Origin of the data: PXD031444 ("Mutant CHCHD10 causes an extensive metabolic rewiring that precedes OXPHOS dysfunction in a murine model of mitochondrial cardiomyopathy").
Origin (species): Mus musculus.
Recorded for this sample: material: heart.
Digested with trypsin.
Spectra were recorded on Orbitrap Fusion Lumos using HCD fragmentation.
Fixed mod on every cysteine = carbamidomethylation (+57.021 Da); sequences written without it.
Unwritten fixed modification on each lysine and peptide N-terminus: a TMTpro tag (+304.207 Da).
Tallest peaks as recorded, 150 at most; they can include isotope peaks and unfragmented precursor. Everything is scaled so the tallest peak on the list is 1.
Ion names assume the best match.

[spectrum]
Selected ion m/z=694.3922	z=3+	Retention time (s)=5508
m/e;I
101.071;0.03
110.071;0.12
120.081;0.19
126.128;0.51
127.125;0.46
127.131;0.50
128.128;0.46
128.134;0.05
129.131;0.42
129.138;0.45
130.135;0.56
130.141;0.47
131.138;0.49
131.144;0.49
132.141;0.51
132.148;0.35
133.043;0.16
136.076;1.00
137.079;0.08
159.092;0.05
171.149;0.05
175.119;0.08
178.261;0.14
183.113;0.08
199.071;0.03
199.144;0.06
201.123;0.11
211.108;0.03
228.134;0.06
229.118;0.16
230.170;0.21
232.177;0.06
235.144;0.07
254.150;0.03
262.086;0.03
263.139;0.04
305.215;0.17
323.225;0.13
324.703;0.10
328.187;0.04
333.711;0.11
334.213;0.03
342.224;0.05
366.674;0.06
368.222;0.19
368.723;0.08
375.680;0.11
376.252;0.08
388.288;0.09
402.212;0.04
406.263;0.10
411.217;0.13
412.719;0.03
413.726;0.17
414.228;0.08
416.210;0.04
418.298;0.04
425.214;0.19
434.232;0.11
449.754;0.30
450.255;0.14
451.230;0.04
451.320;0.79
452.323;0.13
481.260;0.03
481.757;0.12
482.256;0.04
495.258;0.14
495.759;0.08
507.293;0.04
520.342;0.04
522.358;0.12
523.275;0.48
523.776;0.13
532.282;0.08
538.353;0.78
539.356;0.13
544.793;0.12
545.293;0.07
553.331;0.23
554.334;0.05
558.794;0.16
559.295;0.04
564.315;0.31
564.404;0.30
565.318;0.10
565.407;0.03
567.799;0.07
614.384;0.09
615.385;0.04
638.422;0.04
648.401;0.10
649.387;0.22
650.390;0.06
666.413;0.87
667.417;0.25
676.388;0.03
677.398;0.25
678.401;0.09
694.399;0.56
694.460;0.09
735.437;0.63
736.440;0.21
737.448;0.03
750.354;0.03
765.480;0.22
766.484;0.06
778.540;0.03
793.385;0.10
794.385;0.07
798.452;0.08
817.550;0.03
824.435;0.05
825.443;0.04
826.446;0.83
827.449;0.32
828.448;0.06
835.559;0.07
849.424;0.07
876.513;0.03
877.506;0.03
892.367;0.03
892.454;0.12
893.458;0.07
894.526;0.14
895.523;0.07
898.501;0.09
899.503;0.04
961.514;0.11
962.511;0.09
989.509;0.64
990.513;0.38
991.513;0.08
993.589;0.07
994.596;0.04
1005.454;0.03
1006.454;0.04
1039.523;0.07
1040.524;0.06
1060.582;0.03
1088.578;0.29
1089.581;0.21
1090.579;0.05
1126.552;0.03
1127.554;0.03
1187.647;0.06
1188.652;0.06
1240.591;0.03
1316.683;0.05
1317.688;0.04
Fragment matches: 451.320 [y1 +K], 538.353 [y2 +S], 333.711 [y3 2+ +Q], 765.480 [y4 +V], 894.526 [y5 +E], 993.589 [y6 +V], 406.263 [b1 +T], 553.331 [b2 +F], 666.413 [b3 +L], 826.446 [b4 +C], 989.509 [b5 +Y], 1088.578 [b6 +V], 1187.647 [b7 +V], 1316.683 [b8 +E], 520.342 [y2-H2O], 649.387 [y3-NH3], 324.703 [y3-H2O 2+], 876.513 [y5-H2O], 648.401 [b3-H2O], 638.422 [a3], 798.452 [a4], 961.514 [a5], 1060.582 [a6], 171.149 [int VV-CO], 199.144 [int VV], 201.123 [int VE-CO], 211.108 [int VE-H2O], 228.134 [int VQ], 229.118 [int VE], 235.144 [int YV-CO], 263.139 [int YV], 328.187 [int VVE], 101.071 [imm(Q)], 120.081 [imm(F)], 133.043 [imm(C(cam))], 136.076 [imm(Y)], 305.215 [cleaved tag], 126.128 [reporter ion], 127.125 [reporter ion], 127.131 [reporter ion], 128.128 [reporter ion], 128.134 [reporter ion], 129.131 [reporter ion], 129.138 [reporter ion], 130.135 [reporter ion], 130.141 [reporter ion], 131.138 [reporter ion], 131.144 [reporter ion], 132.141 [reporter ion], 132.148 [reporter ion], 137.079 [imm(Y) isotope], 334.213 [y3 2+ isotope], 452.323 [y1 isotope], 539.356 [y2 isotope], 554.334 [b2 isotope], 650.390 [y3-NH3 isotope], 667.417 [b3 isotope], 766.484 [y4 isotope], 827.449 [b4 isotope], 828.448 [b4 2nd isotope], 895.523 [y5 isotope], 962.511 [a5 isotope], 990.513 [b5 isotope], 991.513 [b5 2nd isotope], 994.596 [y6 isotope], 1089.581 [b6 isotope], 1090.579 [b6 2nd isotope], 1188.652 [b7 isotope], 1317.688 [b8 isotope]
Potential peptides:
* TFLCYVVEVQSK [99%]
Molecular formula: C83[13C]14H155N17[15N]4O26S
Calculated monoisotopic mass: 2080.1524 Da
Error: +1.1 ppm
Matched intensity: 65%
Backbone bonds with an ion: 11 of 11
Protein match: C->U-editing enzyme APOBEC-2 (Apobec2, Q9WV35)
Location: 68-79
Taxon: Mus musculus